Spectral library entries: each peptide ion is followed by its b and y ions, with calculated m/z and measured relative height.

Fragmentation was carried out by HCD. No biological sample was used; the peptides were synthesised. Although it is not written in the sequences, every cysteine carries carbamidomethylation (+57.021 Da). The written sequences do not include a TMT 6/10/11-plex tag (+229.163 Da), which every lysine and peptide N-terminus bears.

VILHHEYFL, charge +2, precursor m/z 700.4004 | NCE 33
[279.1703] 5 (y2)
[329.2386] 5 (b1)
[346.7365] 3 (b4++)
[415.2659] 29 (b5++)
[442.3227] 7 (b2)
[479.7872] 100 (b6++)
[555.4067] 19 (b3)
[561.3189] 65 (b7++)
[634.8531] 23 (b8++)
[692.4656] 47 (b4)
[708.3351] 7 (y5)
[829.5246] 5 (b5)
[845.3940] 2 (y6)
[958.5671] 2 (b6)

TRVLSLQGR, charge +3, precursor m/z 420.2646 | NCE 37
[175.1190] 38 (y1)
[232.1404] 18 (y2)
[237.1452] 2 (y4++)
[244.1631] 43 (b2++)
[293.6974] 3 (b3++)
[331.2179] 9 (b1)
[350.2394] 6 (b4++)
[360.1990] 44 (y3)
[393.7554] 35 (b5++)
[450.2974] 24 (b6++)
[464.7880] 5 (y8++)
[473.2831] 37 (y4)
[487.3190] 2 (b2)
[514.3267] 25 (b7++)
[542.8375] 25 (b8++)
[560.3151] 100 (y5)
[586.3874] 1 (b3)
[673.3992] 41 (y6)
[699.4715] 1 (b4)
[772.4676] 24 (y7)
[786.5035] 6 (b5)
[899.5876] 5 (b6)

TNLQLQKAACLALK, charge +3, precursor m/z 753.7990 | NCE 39
[331.2179] 34 (b1)
[376.2757] 100 (y1)
[417.2595] 9 (y5++)
[445.2608] 48 (b2)
[489.3598] 47 (y2)
[558.3448] 32 (b3)
[560.3969] 49 (y3)
[642.9056] 48 (b7++)
[666.9255] 17 (y8++)
[673.4810] 22 (y4)
[678.4242] 35 (b8++)
[686.4034] 55 (b4)
[713.9427] 25 (b9++)
[730.9548] 14 (y9++)
[787.4968] 14 (y10++)
[793.9581] 33 (b10++)
[799.4875] 24 (b5)
[833.5116] 24 (y5)
[850.5001] 20 (b11++)
[851.5261] 13 (y11++)
[886.0187] 25 (b12++)
[904.5488] 26 (y6)
[908.0682] 6 (y12++)
[927.5461] 17 (b6)
[942.5607] 9 (b13++)
[965.0896] 8 (y13++)
[975.5859] 24 (y7)
[1332.8438] 3 (y8)

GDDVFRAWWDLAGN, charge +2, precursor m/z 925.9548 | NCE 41
[133.0608] 13 (y1)
[190.0822] 10 (y2)
[261.1194] 4 (y3)
[287.1917] 5 (b1)
[402.2186] 27 (b2)
[495.7639] 5 (b7++)
[517.2455] 66 (b3)
[588.8036] 8 (b8++)
[616.3140] 32 (b4)
[667.8356] 9 (y11++)
[681.8433] 8 (b9++)
[739.3568] 100 (b10++)
[763.3824] 16 (b5)
[795.8987] 8 (b11++)
[831.4173] 7 (b12++)
[859.9280] 3 (b13++)
[919.4835] 2 (b6)
[990.5206] 2 (b7)
[1334.6641] 5 (y11)
[1477.7062] 4 (b10)

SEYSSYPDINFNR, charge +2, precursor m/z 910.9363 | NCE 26
[175.1190] 13 (y1)
[289.1619] 2 (y2)
[317.2022] 10 (b1)
[436.2303] 4 (y3)
[446.2448] 27 (b2)
[550.2732] 7 (y4)
[609.3082] 16 (b3)
[663.3573] 100 (y5)
[696.3402] 12 (b4)
[778.3842] 2 (y6)
[783.3722] 16 (b5)
[875.4370] 31 (y7)
[946.4355] 44 (b6)
[1038.5004] 9 (y8)
[1043.4883] 1 (b7)
[1125.5323] 10 (y9)
[1158.5153] 79 (b8)
[1212.5643] 15 (y10)
[1271.5994] 8 (b9)
[1375.6277] 18 (y11)
[1385.6422] 7 (b10)
[1504.6703] 8 (y12)
[1532.7107] 2 (b11)
[1646.7535] 5 (b12)

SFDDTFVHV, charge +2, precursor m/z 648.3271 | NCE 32
[255.1452] 100 (y2)
[317.2022] 2 (b1)
[354.2136] 8 (y3)
[464.2707] 2 (b2)
[501.2820] 1 (y4)
[579.2976] 9 (b3)
[589.7876] 16 (b8++)
[602.3297] 4 (y5)
[694.3245] 20 (b4)
[717.3566] 1 (y6)
[795.3722] 21 (b5)
[942.4406] 47 (b6)
[1041.5090] 45 (b7)

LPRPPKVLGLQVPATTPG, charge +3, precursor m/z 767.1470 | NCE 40
[173.0921] 50 (y2)
[274.1397] 7 (y3)
[343.2543] 8 (b1)
[574.3894] 2 (b6++)
[596.4081] 3 (b3)
[623.9236] 3 (b7++)
[680.4656] 6 (b8++)
[708.9764] 19 (b9++)
[765.5184] 32 (b10++)
[829.5477] 100 (b11++)
[879.0819] 25 (b12++)
[927.6083] 1 (b13++)
[963.1268] 2 (b14++)
[1530.0295] 2 (b10)